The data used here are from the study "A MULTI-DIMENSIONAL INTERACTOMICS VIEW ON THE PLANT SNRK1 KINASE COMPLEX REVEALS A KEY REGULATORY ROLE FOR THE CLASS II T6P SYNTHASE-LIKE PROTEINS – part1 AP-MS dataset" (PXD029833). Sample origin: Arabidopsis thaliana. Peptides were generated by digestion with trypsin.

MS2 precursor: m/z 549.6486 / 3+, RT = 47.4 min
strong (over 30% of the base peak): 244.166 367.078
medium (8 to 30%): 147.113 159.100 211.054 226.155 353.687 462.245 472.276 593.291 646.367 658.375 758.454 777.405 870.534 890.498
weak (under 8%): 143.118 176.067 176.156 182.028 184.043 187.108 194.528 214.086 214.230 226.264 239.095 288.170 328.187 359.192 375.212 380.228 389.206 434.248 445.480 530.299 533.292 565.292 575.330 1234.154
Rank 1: MPLNHLALVSVLDPK (secure, 99%)
Mods: none | Elemental formula: C75H127N19O20S | Bonds covered: 10 of 14 | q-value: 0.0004 | Stretches of unproven order: P2-H5, S10-V11
Ion assignments: {"y1": 147.113, "y2": 244.166, "y3": 359.192, "y4": 472.276, "y6": 658.375, "y8": 870.534, "y14(2+)": 758.454, "b5": 593.291, "b6(2+)": 353.687, "b7": 777.405, "b7(2+)": 389.206, "b8": 890.498, "y2-H2O": 226.155, "a5": 565.292, "internal VS": 187.108, "internal VLD": 328.187, "internal PLNH": 462.245, "internal PLNHL": 575.330, "internal PLNHLA": 646.367}